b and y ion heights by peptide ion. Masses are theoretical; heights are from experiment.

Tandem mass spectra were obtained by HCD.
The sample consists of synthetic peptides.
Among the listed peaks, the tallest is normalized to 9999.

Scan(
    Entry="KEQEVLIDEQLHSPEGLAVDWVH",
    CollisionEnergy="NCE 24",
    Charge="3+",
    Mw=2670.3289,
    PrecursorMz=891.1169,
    m_z=np.array([156.077,255.145,258.145,386.203,441.224,515.246,556.251,605.299,614.314,655.320,673.828,726.357,727.398,730.370,731.880,775.396,794.399,823.923,839.441,840.483,858.921,888.444,896.462,916.434,916.955,955.509,972.976,973.497,1009.015,1029.518,1058.550,1079.052,1084.552,1116.063,1122.558,1143.574,1207.603,1209.103,1209.590,1212.611,1258.637,1272.124,1325.695,1346.649]),
    rel=np.array([9999,1965,262,435,1858,632,1062,433,1438,397,1698,639,1411,520,4140,8573,342,198,327,1131,1672,1079,777,1972,1382,1294,1575,2727,1407,2076,1219,1094,459,4043,3960,592,613,1313,2988,390,3506,867,638,394]),
    annotation=["y1+","y2+","b2+","b3+","y3+","b4+","y4+","y11++","b5+","y5+","y12++","y6+","b6+","y13++","b12++","b13++","y14++","b14++","y7+","b7+","y15++","b15++","y8+","y16++","b16++","b8+","y17++","b17++","b18++","y18++","b19++","y19++","b9+","b20++","y10+","y20++","y21++","b21++","y11+","b10+","b22++","y22++","b11+","y12+"]
)

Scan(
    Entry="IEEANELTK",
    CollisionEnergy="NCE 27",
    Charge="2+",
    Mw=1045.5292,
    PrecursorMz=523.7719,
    m_z=np.array([147.113,243.134,248.160,338.187,361.245,372.177,402.709,443.214,490.287,557.257,604.330,675.367,686.299,804.410,900.431,933.452]),
    rel=np.array([529,6303,537,62,336,909,83,191,262,195,806,1959,108,9999,73,4777]),
    annotation=["y1+","b2+","y2+","y6++","y3+","b3+","y7++","b4+","y4+","b5+","y5+","y6+","b6+","y7+","b8+","y8+"]
)

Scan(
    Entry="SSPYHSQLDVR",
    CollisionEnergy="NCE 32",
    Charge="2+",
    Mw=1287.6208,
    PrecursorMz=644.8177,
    m_z=np.array([175.071,175.119,272.124,274.187,330.143,389.214,427.728,435.187,502.298,508.228,509.259,557.786,572.246,601.302,630.357,659.278,717.389,787.337,854.448,900.421,1015.448,1017.511,1114.564]),
    rel=np.array([272,973,130,9999,26,294,2479,114,274,110,586,4257,625,514,825,240,4121,175,3027,173,1238,1180,999]),
    annotation=["b2+","y1+","b3+","y2+","b6++","y3+","y7++","b4+","y4+","b9++","y8++","y9++","b5+","y10++","y5+","b6+","y6+","b7+","y7+","b8+","b9+","y8+","y9+"]
)

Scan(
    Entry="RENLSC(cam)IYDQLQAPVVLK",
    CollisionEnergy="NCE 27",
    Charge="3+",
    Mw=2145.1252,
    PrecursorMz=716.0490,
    m_z=np.array([147.113,257.143,260.197,278.197,286.151,300.659,359.265,377.745,380.674,400.194,434.287,437.216,458.334,498.316,513.278,518.748,555.386,555.830,576.261,600.310,626.424,637.361,640.290,696.832,754.482,760.341,760.862,796.380,844.907,867.566,873.425,894.441,995.625,1036.488,1110.652,1151.515,1273.715,1279.574,1392.658,1520.716,1591.753]),
    rel=np.array([1432,77,2125,312,118,134,1369,271,453,313,445,1329,121,253,1654,940,4997,147,1471,1672,7201,357,1686,2436,9643,5683,255,1119,107,4504,9999,157,1316,3325,2418,2351,1417,3591,862,252,385]),
    annotation=["y1+","b4++","y2+","y5++","b2+","b5++","y3+","y7++","b6++","b3+","y8++","b7++","y4+","y9++","b4+","b8++","y5+","y10++","b9++","b5+","y6+","y11++","b10++","b11++","y7+","b6+","b12++","b13++","b14++","y8+","b7+","b15++","y9+","b8+","y10+","b9+","y11+","b10+","b11+","b12+","b13+"]
)

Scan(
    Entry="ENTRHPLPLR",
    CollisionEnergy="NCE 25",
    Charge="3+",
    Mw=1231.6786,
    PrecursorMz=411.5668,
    m_z=np.array([175.119,193.132,244.093,288.203,298.200,319.654,366.729,368.180,385.256,424.722,444.780,473.249,495.304,498.340,501.242,529.791,552.325,595.393,638.300,732.452,848.437]),
    rel=np.array([1024,339,81,592,4094,866,143,656,9999,1770,114,64,965,852,1052,97,771,1853,4443,34,76]),
    annotation=["y1+","y3++","b2+","y2+","y5++","b5++","y6++","b6++","y3+","b7++","y7++","b8++","y8++","y4+","b4+","b9++","y9++","y5+","b5+","y6+","b7+"]
)

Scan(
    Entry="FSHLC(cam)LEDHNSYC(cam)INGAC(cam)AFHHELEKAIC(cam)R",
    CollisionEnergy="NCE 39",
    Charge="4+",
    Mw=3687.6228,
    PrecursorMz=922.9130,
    m_z=np.array([175.119,243.129,335.150,372.167,448.234,485.251,501.721,519.271,570.251,578.301,627.272,646.830,647.366,670.788,776.408,889.492,899.927,956.949,1002.435,1013.491,1018.535,1155.594,1218.554,1292.653]),
    rel=np.array([6430,869,2492,9213,1026,2197,867,3073,1075,3811,2463,3176,4836,1867,3159,4414,1610,2966,2710,1672,7587,9999,1473,3601]),
    annotation=["y1+","b4++","y2+","b3+","y3+","b4+","b8++","y4+","b9++","y9++","b10++","y10++","y5+","b11++","y6+","y7+","y15++","y16++","b8+","y17++","y8+","y9+","y20++","y10+"]
)

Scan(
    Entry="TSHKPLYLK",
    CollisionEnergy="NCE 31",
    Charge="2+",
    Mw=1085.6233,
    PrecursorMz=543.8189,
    m_z=np.array([147.113,189.087,260.197,326.146,423.260,449.779,454.241,470.766,493.295,536.344,633.397,664.378,761.492,827.441,898.551,940.525,985.583]),
    rel=np.array([5014,673,2639,2512,1380,9999,2060,1119,2082,498,8808,673,4450,2107,1247,1918,212]),
    annotation=["y1+","b2+","y2+","b3+","y3+","y7++","b4+","b8++","y8++","y4+","y5+","b6+","y6+","b7+","y7+","b8+","y8+"]
)

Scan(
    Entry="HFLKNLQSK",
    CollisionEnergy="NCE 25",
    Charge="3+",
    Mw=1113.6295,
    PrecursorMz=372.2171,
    m_z=np.array([147.113,234.145,285.135,295.169,320.682,362.203,377.224,398.219,415.758,441.253,475.287,484.769,489.293,526.314,589.330,717.425,830.509]),
    rel=np.array([8495,4755,9936,947,2590,3908,1099,7807,3508,1243,9999,1080,5307,3318,9765,2202,921]),
    annotation=["y1+","y2+","b2+","y5++","b5++","y3+","b6++","b3+","y7++","b7++","y4+","b8++","y8++","b4+","y5+","y6+","y7+"]
)

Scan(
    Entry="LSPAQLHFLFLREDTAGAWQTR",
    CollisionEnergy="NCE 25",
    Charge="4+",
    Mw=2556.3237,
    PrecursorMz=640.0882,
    m_z=np.array([175.119,201.123,276.167,295.656,331.174,359.685,404.225,555.290,590.305,590.318,613.997,645.813,661.342,702.355,718.363,754.059,775.889,786.410,789.400,815.421,832.431,884.973,890.448,905.965,974.495,1031.037]),
    rel=np.array([126,2326,153,272,114,105,329,62,9970,9970,91,109,75,93,321,590,351,9999,104,1418,348,297,120,220,184,89]),
    annotation=["y1+","b2+","y2+","y4++","y5++","y6++","y3+","y14+++","y4+","b15+++","b16+++","y11++","y5+","y12++","y6+","y19+++","y13++","y20+++","y7+","y21+++","y14++","b15++","y8+","y15++","y16++","y17++"]
)

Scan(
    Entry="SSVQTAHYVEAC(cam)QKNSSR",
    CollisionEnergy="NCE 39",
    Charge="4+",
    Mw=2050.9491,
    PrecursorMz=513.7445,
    m_z=np.array([175.071,175.119,262.151,296.164,349.183,440.209,463.226,475.727,493.565,517.244,540.249,550.927,574.283,589.783,591.321,593.613,667.296,671.314,719.379,731.325,739.844,775.362,825.886,879.410,950.447,1079.490,1178.558,1341.622]),
    rel=np.array([3825,2519,849,749,2553,1649,9999,2267,1966,639,1444,456,567,2387,5390,263,258,3415,3405,578,2483,1227,893,2778,3064,4069,3152,2374]),
    annotation=["b2+","y1+","y2+","y5++","y3+","y7++","y4+","y8++","y12+++","y13+++","y9++","y14+++","b6+","y10++","y5+","y15+++","b12++","y11++","y6+","b13++","y12++","y13++","y14++","y7+","y8+","y9+","y10+","y11+"]
)

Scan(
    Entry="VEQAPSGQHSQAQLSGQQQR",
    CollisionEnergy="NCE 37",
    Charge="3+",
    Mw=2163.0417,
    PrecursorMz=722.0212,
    m_z=np.array([175.119,229.118,303.178,357.177,428.214,431.236,616.316,684.342,703.348,776.882,816.432,868.925,904.443,944.491,1015.528,1143.587,1230.619,1367.677]),
    rel=np.array([4480,6171,1348,5781,827,1689,4394,2822,9999,898,5087,7358,2322,4956,5019,3674,8603,3188]),
    annotation=["y1+","b2+","y2+","b3+","b4+","y3+","y5+","y12++","y6+","y14++","y7+","y16++","y17++","y8+","y9+","y10+","y11+","y12+"]
)